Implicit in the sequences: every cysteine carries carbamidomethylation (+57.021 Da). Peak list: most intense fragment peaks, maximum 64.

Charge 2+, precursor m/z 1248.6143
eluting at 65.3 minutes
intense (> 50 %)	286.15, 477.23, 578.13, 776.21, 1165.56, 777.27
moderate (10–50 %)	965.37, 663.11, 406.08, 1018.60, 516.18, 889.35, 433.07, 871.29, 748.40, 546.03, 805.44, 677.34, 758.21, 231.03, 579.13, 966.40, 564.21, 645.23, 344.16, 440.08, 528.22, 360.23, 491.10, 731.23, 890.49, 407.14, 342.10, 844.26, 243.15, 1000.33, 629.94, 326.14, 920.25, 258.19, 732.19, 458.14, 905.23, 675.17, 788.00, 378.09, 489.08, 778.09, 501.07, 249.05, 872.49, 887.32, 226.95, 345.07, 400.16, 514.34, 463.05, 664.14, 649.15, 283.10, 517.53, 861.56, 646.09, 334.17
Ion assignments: 406.08 -> y3 +CVK, 477.23 -> y4 +A, 578.13 -> y5 +T, 805.44 -> y7 +NL, 965.37 -> y8 +C, 1165.56 -> y10 +SI, 286.15 -> b2 +VW, 433.07 -> b3 +F, 663.11 -> b5 +TE, 776.21 -> b6 +L, 889.35 -> b7 +L, 1018.60 -> b8 +E, 516.18 -> b4-H2O, 645.23 -> b5-H2O, 758.21 -> b6-H2O, 871.29 -> b7-H2O, 1000.33 -> b8-H2O, 258.19 -> a2, 579.13 -> y5 M+1, 664.14 -> b5 M+1, 966.40 -> y8 M+1
Best candidate: VWFTELLEPDTSICNLTACVK (confidence 0.99)
Modifications: only the fixed ones
Calculated monoisotopic mass: 2495.2076 Da
Mass error: +2.6 ppm
Bonds covered: 12 of 20
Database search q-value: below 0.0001
Source protein: Plipastatin synthase subunit A (ppsA, P39845)
Location: 15-35
Order taken from the database: V1-W2, T4-E5, P9-T11, S12-I13, N15-L16, C19-K21

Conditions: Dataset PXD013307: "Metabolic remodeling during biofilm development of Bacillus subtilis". Sample source (organism): Bacillus subtilis subsp. subtilis NCIB 3610 = ATCC 6051 = DSM 10. The sample: strain: NCIB 3610; material: pellicle biofilm cells; time: 32 h. Digest: trypsin. Fragmentation type: HCD. Low-resolution MS/MS; allow 0.5 m/z on fragment masses.